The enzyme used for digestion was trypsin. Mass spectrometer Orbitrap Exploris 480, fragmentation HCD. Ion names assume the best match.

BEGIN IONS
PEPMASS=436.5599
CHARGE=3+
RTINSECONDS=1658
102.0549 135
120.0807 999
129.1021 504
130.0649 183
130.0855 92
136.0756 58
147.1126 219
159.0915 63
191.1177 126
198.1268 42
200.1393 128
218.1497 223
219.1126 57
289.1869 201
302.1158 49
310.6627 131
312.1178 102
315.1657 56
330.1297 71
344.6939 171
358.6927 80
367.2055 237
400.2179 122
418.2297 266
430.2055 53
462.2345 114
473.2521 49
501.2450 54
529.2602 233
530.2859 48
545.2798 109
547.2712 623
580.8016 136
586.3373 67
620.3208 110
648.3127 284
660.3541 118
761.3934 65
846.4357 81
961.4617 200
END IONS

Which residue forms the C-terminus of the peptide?
Lysine (K)

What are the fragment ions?
m/z 120.08: imm F
m/z 547.27: y(5)
m/z 129.10: y(1)-H2O
m/z 648.31: b(5)
m/z 418.23: y(4)
m/z 529.26: y(5)-H2O
m/z 218.15: y(2)
m/z 147.11: y(1)
m/z 289.19: y(3)
m/z 961.46: y(8)
m/z 580.80: y(10)^2
m/z 102.05: imm E
m/z 200.14: y(2)-H2O
m/z 191.12: a(2)
m/z 400.22: y(4)-H2O
m/z 660.35: y(6)
m/z 462.23: b(4)
m/z 620.32: a(5)
m/z 545.28: y(9)^2
m/z 312.12: int(EEA-H2O)
m/z 130.09: y(1)-NH3
m/z 846.44: y(7)
m/z 330.13: int(EEA)
m/z 761.39: b(6)
m/z 159.09: imm W
m/z 219.11: b(2)
m/z 315.17: int(AKD)
m/z 501.25: b(8)-H2O^2
m/z 430.21: int(KDW)
m/z 302.12: int(DW)

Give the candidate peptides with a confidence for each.
  FAKDWLEEAAK, 0.99

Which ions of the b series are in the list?
b2, b4, b5 and b6.

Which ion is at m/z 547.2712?
m/z: 547.2712 | Ion: y(5) | Description: the last 5 residues (EEAAK), charge 1+

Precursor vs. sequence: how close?
The expected m/z is 436.5592, making the error +1.6 ppm.

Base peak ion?
The peak at m/z 120.0807 is imm F: the immonium ion of phenylalanine.